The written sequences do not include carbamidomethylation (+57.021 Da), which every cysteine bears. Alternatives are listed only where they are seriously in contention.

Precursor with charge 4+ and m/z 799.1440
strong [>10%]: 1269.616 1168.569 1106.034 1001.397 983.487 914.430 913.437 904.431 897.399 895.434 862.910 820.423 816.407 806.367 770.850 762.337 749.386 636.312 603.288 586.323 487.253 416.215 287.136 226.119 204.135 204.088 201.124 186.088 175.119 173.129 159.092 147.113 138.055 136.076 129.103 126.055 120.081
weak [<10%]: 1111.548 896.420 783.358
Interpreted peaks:
147.113 y1 +K
204.135 y2 +G
416.215 y4 +PD
487.253 y5 +A
586.323 y6 +V
749.386 y7 +Y
820.423 y8 +A
983.487 y9 +Y
1111.548 y10 +Q
1168.569 y11 +G
1269.616 y12 +T
914.430 b8
770.850 b14++
806.367 b15++ +A
862.910 b16++ +L
913.437 b17++ +T
1106.034 b21++
129.103 y1-H2O
783.358 b7-NH3
896.420 b8-H2O
897.399 b8-NH3
762.337 b14-NH3++
904.431 b17-H2O++
173.129 int. TV-CO
186.088 int. NA
201.124 int. TV
226.119 int. PQ
287.136 int. TGQ
136.076 imm Y
Sequences that fit:
1. QEEGKLDNPQSENAALTVTGQYAYVAPDGK (confidence 99%)
PTMs: none
Calculated mass: 3192.5211 Da
Precursor mass error: +8.1 ppm
Explained intensity: 83%
Source protein: Putative cuticle protein (BmorCPR23, C0H6L4)
Location: 53-82
Organism: Bombyx mori
Order not fixed by the main ion series: Q1-N8, P9-A14, P27-D28

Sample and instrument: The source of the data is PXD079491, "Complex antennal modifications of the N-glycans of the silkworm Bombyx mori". The sample under study is from Bombyx mori. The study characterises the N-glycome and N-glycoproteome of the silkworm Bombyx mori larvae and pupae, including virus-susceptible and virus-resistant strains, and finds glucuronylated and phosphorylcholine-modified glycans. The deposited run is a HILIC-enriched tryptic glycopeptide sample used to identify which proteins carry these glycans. Sample details: extract: HILIC glycopeptide enrichment, trypsin in-solution digest. Digested with trypsin. The fragmentation method was HCD, and the measurements were made on Q Exactive HF.